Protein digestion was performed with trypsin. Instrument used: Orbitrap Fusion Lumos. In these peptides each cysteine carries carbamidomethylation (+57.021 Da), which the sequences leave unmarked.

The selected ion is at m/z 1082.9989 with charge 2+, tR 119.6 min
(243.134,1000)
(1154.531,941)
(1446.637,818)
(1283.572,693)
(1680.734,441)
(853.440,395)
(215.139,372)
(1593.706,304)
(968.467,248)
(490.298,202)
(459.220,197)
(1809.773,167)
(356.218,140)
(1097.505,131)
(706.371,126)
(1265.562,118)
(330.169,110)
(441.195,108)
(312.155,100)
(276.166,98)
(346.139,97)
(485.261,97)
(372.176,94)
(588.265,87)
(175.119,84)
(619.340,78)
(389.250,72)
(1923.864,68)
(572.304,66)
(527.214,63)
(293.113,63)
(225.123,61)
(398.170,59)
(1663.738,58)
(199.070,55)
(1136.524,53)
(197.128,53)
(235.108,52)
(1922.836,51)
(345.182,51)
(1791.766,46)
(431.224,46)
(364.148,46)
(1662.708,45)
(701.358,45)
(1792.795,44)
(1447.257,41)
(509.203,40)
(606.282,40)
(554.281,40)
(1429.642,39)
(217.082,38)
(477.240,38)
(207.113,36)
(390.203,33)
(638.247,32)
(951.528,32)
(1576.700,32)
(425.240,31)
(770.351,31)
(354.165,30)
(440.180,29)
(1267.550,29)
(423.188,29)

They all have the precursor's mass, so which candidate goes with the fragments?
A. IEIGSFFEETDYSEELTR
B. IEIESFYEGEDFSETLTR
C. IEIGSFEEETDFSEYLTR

Answer: B
b and y ions that find a matching peak: 7 for A, 18 for B and 7 for C.

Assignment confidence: 0.99
Matched peaks:
y1	175.119
int ES-H2O	199.070
int SF-CO	207.113
a2	215.139
int ES	217.082
b2-H2O	225.123
int SF	235.108
b2	243.134
y2	276.166
int YE	293.113
int ESF-H2O	346.139
int EIE-H2O	354.165
b3	356.218
int ESF	364.148
int EIE	372.176
y3	389.250
int SFY	398.170
int FYE	440.180
b4	485.261
y4	490.298
int ESFY	527.214
b5-H2O	554.281
y5	619.340
y6	706.371
y7	853.440
y8	968.467
y9	1097.505
y10-H2O	1136.524
y10	1154.531
y11-H2O	1265.562
y11	1283.572
y12	1446.637
y13	1593.706
y14	1680.734
y15-H2O	1791.766
y15	1809.773